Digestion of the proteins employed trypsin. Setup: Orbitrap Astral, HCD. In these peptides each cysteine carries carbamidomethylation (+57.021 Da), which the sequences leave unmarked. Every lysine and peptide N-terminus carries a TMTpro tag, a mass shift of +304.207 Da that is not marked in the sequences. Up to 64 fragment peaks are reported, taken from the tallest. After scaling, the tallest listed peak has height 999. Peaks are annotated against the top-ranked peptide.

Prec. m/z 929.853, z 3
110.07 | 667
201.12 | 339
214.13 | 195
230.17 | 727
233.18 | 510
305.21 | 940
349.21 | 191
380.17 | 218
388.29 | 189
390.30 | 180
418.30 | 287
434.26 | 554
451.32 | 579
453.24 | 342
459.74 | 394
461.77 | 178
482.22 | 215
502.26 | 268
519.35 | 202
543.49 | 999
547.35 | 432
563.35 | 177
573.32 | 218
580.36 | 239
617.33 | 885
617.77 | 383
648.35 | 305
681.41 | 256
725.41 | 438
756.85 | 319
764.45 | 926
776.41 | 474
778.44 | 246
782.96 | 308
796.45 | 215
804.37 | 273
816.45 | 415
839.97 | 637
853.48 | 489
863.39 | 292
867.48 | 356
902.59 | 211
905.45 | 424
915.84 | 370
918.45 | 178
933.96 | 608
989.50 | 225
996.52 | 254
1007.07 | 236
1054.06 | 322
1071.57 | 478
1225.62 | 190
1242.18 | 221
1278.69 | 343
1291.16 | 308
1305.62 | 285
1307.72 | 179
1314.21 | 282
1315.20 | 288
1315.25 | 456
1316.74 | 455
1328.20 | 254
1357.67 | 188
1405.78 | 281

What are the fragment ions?
tag ion 305.21
b1 434.26
y1 451.32
a2 519.35
b2 547.35
y2 580.36
y3 681.41
b8^2 782.96
b9^2 839.97
y5 867.48
y6 996.52
y12^2 1007.07
b13^2 1054.06
y13^2 1071.57

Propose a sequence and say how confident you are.
EIVEVKEENIEDATEK
Confidence in the match: very high, 99%
Likely co-fragmented peptide: DEVQEVVYFSAADHEPESK, 3+, precursor 929.80. Ions: b3 648.35, y4 764.45, b4 776.41, b5 905.45